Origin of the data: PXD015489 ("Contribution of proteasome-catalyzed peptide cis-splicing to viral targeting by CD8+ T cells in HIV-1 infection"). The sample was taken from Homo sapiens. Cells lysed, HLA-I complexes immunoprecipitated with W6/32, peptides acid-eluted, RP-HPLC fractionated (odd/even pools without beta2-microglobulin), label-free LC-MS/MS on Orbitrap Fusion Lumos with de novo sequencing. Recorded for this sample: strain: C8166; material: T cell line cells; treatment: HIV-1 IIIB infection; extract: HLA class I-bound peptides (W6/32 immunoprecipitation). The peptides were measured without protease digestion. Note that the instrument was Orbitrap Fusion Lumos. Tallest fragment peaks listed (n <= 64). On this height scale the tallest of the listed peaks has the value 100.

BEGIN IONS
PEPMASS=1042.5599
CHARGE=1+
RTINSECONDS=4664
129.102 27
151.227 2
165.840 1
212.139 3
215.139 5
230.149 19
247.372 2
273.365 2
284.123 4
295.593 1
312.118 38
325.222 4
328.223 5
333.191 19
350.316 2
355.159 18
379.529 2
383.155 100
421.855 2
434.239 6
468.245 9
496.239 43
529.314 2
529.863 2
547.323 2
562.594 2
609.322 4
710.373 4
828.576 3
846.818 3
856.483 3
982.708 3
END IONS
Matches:
1. (-17.03)-QEAALLTKW, probability 99%
Modified residues: cyclisation to pyroglutamate on the N-terminus
Elemental formula: C49H75N11O14
Theoretical neutral mass: 1041.5495 Da
Explained intensity: 82%
Bond coverage: 5 of 8
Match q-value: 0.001
Source protein: Multiple PDZ domain protein (MPDZ, O75970)
Protein positions: 533-541
Organism: Homo sapiens
Measured neutral mass: 1041.553 Da
Fragment assignments:
383.155,b4
496.239,b5
312.118,b3
333.191,y2
230.149,int. TK
355.159,a4
468.245,a5
434.239,y3
215.139,int. LT
328.223,int. LLT
609.322,b6
284.123,a3
710.373,b7
212.139,int. TK-H2O
529.314,y4-H2O
547.323,y4